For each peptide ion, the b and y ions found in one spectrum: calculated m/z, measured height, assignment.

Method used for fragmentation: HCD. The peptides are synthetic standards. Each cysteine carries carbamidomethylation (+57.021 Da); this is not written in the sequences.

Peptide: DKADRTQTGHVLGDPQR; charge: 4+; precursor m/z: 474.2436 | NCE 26
175.1190 <3> (y1); 200.6188 <3> (y3++);
244.1292 <4> (b2); 315.1663 <1> (b3);
343.1850 <4> (y6++); 370.8477 <20> (b10+++);
392.7192 <2> (y7++); 400.2303 <66> (y3);
403.8705 <17> (b11+++); 441.5652 <10> (b12+++);
460.5724 <6> (b13+++); 461.2487 <3> (y8++);
487.2385 <3> (b9++); 488.9271 <2> (y13+++);
498.9147 <38> (b14+++); 515.2573 <6> (y4);
527.2693 <6> (y14+++); 540.2833 <5> (y10++);
550.9484 <70> (y15+++); 555.7679 <100> (b10++);
572.2787 <58> (y5); 593.6467 <2> (y16+++);
605.3022 <27> (b11++); 685.3628 <36> (y6);
747.8684 <3> (b14++); 784.4312 <4> (y7);
973.4697 <3> (b9)

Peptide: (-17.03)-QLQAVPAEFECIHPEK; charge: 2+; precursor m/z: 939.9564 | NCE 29
225.1234 <2> (b2); 353.1819 <97> (b3);
373.2082 <9> (y3); 424.2191 <100> (b4);
510.2671 <6> (y4); 523.2875 <8> (b5);
623.3511 <1> (y5); 678.8163 <23> (y11++);
728.3505 <2> (y12++); 783.3818 <2> (y6);
912.4244 <2> (y7); 1059.4928 <4> (y8);
1188.5354 <3> (y9); 1259.5725 <2> (y10);
1356.6252 <63> (y11); 1455.6937 <2> (y12)

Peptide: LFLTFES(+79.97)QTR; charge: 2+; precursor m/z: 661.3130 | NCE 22
175.1190 <13> (y1); 261.1598 <100> (b2);
374.2438 <32> (b3); 475.2915 <24> (b4);
531.2368 <58> (y8++); 571.2236 <17> (y4);
604.7710 <18> (y9++); 700.2662 <21> (y5);
847.3346 <39> (y6); 948.3823 <87> (y7);
1061.4663 <75> (y8)

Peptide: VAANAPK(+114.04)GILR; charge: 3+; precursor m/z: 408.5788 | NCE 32
171.1128 <25> (b2); 175.1190 <29> (y1);
242.1499 <3> (b3); 288.2030 <12> (y2);
350.7269 <2> (y5++); 356.1928 <3> (b4);
399.2532 <100> (y6++); 401.2871 <9> (y3);
427.2299 <4> (b5); 434.7718 <20> (y7++);
458.3085 <66> (y4); 491.7932 <1> (y8++);
700.4464 <30> (y5); 797.4992 <98> (y6);
868.5363 <27> (y7); 982.5792 <10> (y8)

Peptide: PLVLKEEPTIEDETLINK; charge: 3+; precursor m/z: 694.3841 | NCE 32
147.1128 <18> (y1); 211.1441 <100> (b2);
261.1557 <76> (y2); 310.2125 <48> (b3);
374.2398 <35> (y3); 405.2420 <3> (b7++);
423.2966 <16> (b4); 453.7684 <10> (b8++);
487.3239 <18> (y4); 504.2922 <20> (b9++);
551.3915 <8> (b5); 560.8342 <6> (b10++);
588.3715 <24> (y5); 636.8377 <14> (y11++);
680.4341 <8> (b6); 682.8690 <11> (b12++);
717.4141 <22> (y6); 747.3903 <5> (b13++);
797.9142 <4> (b14++); 809.4767 <40> (b7);
829.9278 <16> (y14++); 832.4411 <56> (y7);
886.4698 <10> (y15++); 936.0040 <13> (y16++);
961.4836 <91> (y8); 992.5461 <6> (y17++);
1007.5771 <37> (b9); 1074.5677 <26> (y9);
1120.6613 <12> (b10); 1175.6154 <12> (y10);
1272.6682 <29> (y11); 1364.7307 <3> (b12);
1401.7108 <7> (y12); 1530.7534 <7> (y13)